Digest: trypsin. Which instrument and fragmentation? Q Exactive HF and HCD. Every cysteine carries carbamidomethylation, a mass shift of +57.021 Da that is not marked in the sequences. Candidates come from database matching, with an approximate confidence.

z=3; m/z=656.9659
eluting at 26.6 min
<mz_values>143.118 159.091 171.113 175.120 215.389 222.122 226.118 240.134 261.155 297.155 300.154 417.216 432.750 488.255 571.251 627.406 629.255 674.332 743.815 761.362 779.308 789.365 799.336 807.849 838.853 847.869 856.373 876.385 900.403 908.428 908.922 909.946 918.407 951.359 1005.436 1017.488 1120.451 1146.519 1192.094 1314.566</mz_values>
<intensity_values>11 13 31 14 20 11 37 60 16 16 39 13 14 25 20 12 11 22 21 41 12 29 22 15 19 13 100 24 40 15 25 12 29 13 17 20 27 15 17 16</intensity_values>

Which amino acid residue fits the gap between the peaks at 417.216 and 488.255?
The spacing comes out at 71.039. That corresponds to alanine (A), residue mass 71.037.

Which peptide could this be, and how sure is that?
EKPQASGHDEESWAQNR
Estimated probability: 99%

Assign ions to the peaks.
856.373  y15 2+
240.134  b2-H2O
761.362  y6
488.255  y4
799.336  y14-NH3 2+
674.332  y5
743.815  y13 2+
571.251  y15 3+
297.155  internal PQA
807.849  y14 2+
175.120  y1
847.869  y15-NH3 2+
417.216  y3
159.091  imm. W